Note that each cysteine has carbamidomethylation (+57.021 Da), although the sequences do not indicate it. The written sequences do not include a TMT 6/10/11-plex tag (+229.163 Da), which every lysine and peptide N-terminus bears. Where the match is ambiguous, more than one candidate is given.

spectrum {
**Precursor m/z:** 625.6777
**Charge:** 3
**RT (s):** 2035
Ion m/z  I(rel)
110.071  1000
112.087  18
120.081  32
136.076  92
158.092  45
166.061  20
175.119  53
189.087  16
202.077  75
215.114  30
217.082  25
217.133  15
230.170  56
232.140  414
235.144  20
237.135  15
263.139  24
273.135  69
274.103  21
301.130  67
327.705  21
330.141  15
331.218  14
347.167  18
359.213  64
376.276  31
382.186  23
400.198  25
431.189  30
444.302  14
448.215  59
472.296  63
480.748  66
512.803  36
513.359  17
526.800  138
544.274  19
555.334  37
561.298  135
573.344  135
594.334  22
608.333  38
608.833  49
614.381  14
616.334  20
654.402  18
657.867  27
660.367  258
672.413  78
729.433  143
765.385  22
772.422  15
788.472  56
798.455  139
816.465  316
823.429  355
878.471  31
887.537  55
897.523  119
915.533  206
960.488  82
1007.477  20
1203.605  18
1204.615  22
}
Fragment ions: 110.071 (imm. H) | 232.140 (y(2)) | 823.429 (y(7)) | 816.465 (b(6)) | 660.367 (y(6)) | 915.533 (b(7)) | 729.433 (b(5)) | 798.455 (b(6)-H2O) | 526.800 (b(8)++) | 573.344 (b(3)) | 561.298 (y(5)) | 897.523 (b(7)-H2O) | 136.076 (imm. Y) | 960.488 (y(8)) | 672.413 (b(4)) | 273.135 (internal HY-CO) | 301.130 (internal HY) | 480.748 (y(8)++) | 359.213 (b(1)) | 472.296 (b(2)) | 448.215 (y(4)) | 230.170 (intact tag) | 788.472 (a(6)) | 887.537 (a(7)) | 175.119 (y(1)) | 608.833 (b(9)++ isotope) | 158.092 (y(1)-NH3) | 608.333 (b(9)++) | 555.334 (b(3)-H2O) | 215.114 (y(2)-NH3) | 431.189 (y(4)-NH3) | 657.867 (b(10)++) | 217.082 (internal TN(+0.98)) | 400.198 (internal VHY) | 263.139 (internal YV) | 1204.615 (y(11) isotope) | 274.103 (internal TN(+0.98)G) | 235.144 (internal YV-CO) | 544.274 (y(5)-NH3) | 654.402 (b(4)-H2O) | 347.167 (y(3)) | 1203.605 (y(11)) | 112.087 (imm. R-NH3) | 189.087 (internal TN(+0.98)-CO) | 237.135 (internal VH) | 330.141 (y(3)-NH3) | 444.302 (a(2)) | 331.218 (a(1))
Proposed peptide: ELTVGSVHYVLTN(+0.98)GR [0.65] / EITVGSVHYVLTN(+0.98)GR [0.30]
These differ only by I and L, which have the same mass.
Observed mass: 1874.011 Da

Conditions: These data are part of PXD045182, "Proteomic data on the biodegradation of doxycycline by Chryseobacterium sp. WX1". Organism of origin: Chryseobacterium sp. P567. Conditions of this sample: strain: WX1; material: cells; time: 24 h; medium: doxycycline degradation medium. The protease here was trypsin. MS2 spectra: HCD, acquired on Orbitrap Exploris 480.